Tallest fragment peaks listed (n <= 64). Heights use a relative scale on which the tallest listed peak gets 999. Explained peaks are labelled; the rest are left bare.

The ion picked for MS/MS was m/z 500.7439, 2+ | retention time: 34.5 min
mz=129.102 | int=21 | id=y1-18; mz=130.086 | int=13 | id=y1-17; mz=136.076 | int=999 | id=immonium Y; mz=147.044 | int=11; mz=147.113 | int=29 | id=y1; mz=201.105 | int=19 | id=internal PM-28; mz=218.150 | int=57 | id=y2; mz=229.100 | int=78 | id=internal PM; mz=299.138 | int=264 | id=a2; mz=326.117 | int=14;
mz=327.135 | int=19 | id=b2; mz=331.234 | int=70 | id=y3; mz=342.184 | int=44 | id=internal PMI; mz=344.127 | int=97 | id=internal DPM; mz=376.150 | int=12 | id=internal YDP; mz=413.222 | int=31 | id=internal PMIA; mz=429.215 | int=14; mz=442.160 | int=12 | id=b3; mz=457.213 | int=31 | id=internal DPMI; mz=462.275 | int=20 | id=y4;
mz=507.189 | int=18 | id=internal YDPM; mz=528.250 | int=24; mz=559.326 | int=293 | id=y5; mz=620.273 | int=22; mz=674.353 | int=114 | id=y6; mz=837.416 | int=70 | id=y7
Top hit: YYDPMIAK - confident, 99%
Chemical formula: C47H69N9O13S
Error: -0.3 ppm
Intensity explained: 96%
Cleavages seen: 7 of 7
Source protein: Biotin carboxylase (lpg1829, Q5ZUG9)
Organism: Legionella pneumophila
Neutral mass: 999.473 Da

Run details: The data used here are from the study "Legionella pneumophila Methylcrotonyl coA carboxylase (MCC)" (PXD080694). The study covers Legionella pneumophila subsp. pneumophila and Legionella pneumophila subsp. pneumophila str. Philadelphia 1. Sample conditions: strain: Philadelphia 1 (ATCC 33152); extract: StrepXT affinity purification, SDS-PAGE gel band. Proteolysis: trypsin. These spectra were measured on Orbitrap Exploris 240.